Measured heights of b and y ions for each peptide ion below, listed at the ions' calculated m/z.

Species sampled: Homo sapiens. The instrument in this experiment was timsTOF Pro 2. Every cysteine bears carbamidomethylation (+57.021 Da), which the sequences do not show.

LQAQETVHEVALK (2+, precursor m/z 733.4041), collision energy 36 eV
242.150	703 b2
313.187	999 b3
331.234	749 y3
430.302	537 y4
441.246	583 b4
559.345	453 y5
570.288	213 b5
671.336	546 b6
696.404	851 y6
795.472	287 y7
896.520	407 y8
907.463	462 b8
1025.563	518 y9
1036.506	92 b9
1135.574	240 b10
1153.621	389 y10
1206.611	398 b11
1224.658	777 y11

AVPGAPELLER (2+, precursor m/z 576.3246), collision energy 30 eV
268.166	147 b3
304.162	194 y2
325.187	213 b4
396.224	237 b5
417.246	142 y3
493.277	145 b6
530.330	303 y4
659.372	153 y5
756.425	999 y6
827.462	216 y7
884.484	658 y8
981.536	445 y9

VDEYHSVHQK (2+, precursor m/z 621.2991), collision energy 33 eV
215.103	999 b2
344.145	578 b3
412.230	687 y3
598.331	458 y5
644.267	367 b5
731.299	568 b6
735.390	623 y6
830.368	706 b7
898.453	358 y7
967.427	458 b8
1027.496	467 y8
1095.485	623 b9
1142.522	284 y9

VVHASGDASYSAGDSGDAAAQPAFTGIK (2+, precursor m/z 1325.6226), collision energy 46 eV
565.334	460 y5
733.424	939 y7
861.483	999 y8
932.520	719 y9
1074.594	979 y11
1202.544	999 b13

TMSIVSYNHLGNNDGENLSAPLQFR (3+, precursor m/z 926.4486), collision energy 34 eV
233.095	63 b2
320.127	169 b3
322.187	304 y2
433.212	196 b4
450.246	150 y3
523.293	328 y9++
532.280	271 b5
563.330	66 y4
587.814	319 y10++
602.295	247 b11++
616.325	373 y11++
619.312	211 b6
660.383	999 y5
673.839	141 y12++
716.338	208 b13++
730.860	226 y13++
731.420	581 y6
773.851	175 b14++
782.375	156 b7
787.882	214 y14++
802.362	232 b15++
816.392	165 y15++
818.452	978 y7
866.883	244 b16++
872.934	190 y16++
896.418	193 b8
923.905	214 b17++
931.536	223 y8
941.464	138 y17++
980.447	975 b18++
998.485	217 y18++
1023.963	304 b19++
1033.477	268 b9
1045.579	184 y9
1059.481	244 b20++
1080.017	184 y19++
1108.008	286 b21++
1123.533	313 y20++
1146.561	105 b10
1164.550	184 b22++
1173.067	162 y21++
1203.583	126 b11
1228.579	325 b23++
1229.609	153 y22++
1231.643	313 y11
1273.125	319 y23++
1302.113	120 b24++
1317.626	33 b12
1431.669	69 b13
1546.695	120 b14
1631.777	87 y15

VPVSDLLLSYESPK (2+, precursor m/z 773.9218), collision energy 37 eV
244.166	445 y2
296.197	403 b3
331.198	409 y3
383.229	361 b4
460.240	349 y4
498.256	337 b5
611.340	674 b6
623.304	439 y5
710.336	987 y6
724.424	668 b7
823.420	999 y7
837.508	541 b8
924.540	60 b9
936.504	590 y8
1049.588	367 y9
1087.603	253 b10
1164.615	277 y10
1216.646	132 b11
1251.647	596 y11
1303.678	367 b12
1350.715	385 y12
1447.768	132 y13

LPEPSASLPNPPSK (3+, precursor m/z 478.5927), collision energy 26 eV
340.187	999 b3
376.719	411 y7++
455.753	610 y9++
524.271	103 b5
547.796	419 y11++
639.346	162 y6
682.341	646 b7
752.430	323 y7
795.425	411 b8
910.499	81 y9
1094.584	353 y11

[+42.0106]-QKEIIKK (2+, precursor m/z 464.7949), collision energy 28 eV
275.208	999 y2
388.292	375 y3
428.214	593 b3
501.376	557 y4
541.298	236 b4
630.419	715 y5
654.382	684 b5

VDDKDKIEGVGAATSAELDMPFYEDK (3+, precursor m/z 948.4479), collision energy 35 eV
391.182	798 y3
550.285	623 b10++
554.246	504 y4
573.251	495 b5
578.796	550 b11++
649.833	770 b13++
700.357	596 b14++
701.314	321 y5
701.346	907 b6
743.873	760 b15++
779.391	412 b16++
798.367	541 y6
814.430	541 b7
843.913	550 b17++
872.890	632 y16++
900.455	999 b18++
929.407	358 y7
943.473	578 b8
950.935	431 y18++
957.968	330 b19++
1023.488	257 b20++
1044.434	449 y8
1099.563	495 b10
1136.046	458 y21++
1145.549	541 b22++
1156.584	211 b11
1157.518	321 y9
1286.561	660 y10
1291.602	816 b24++
1298.659	403 b13
1545.678	495 y13

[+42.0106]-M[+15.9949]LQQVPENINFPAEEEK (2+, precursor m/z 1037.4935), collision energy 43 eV
405.198	623 y3
702.330	661 y6
849.399	272 y7
963.442	506 y8
1076.526	999 y9
1416.664	350 y12
1515.733	143 y13

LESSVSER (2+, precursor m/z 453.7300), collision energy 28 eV
243.134	99 b2
330.166	152 b3
391.194	177 y3
417.198	90 b4
490.262	122 y4
577.294	125 y5
664.326	999 y6
793.369	359 y7

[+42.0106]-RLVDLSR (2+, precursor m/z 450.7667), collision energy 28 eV
262.151	172 y2
312.203	16 b2
411.271	47 b3
490.262	260 y4
589.330	429 y5
639.382	80 b5
702.414	999 y6

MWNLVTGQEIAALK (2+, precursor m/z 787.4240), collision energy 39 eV
318.127	627 b2
402.271	999 y4
432.170	558 b3
515.355	539 y5
545.254	441 b4
644.323	353 b5
644.398	842 y6
745.370	294 b6
772.456	666 y7
829.478	431 y8
930.450	215 b8
930.525	685 y9
1029.594	353 y10
1256.721	215 y12
1314.651	235 b12

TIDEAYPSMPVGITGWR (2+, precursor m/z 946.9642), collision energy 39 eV
418.220	545 y3
519.267	343 y4
530.246	747 b5
632.352	252 y5
689.373	111 y6
693.309	999 b6
790.362	252 b7
877.394	666 b8
885.494	777 y8
1008.434	404 b9
1016.535	585 y9
1103.567	494 y10
1200.619	343 y11
1363.683	777 y12
1475.709	262 b14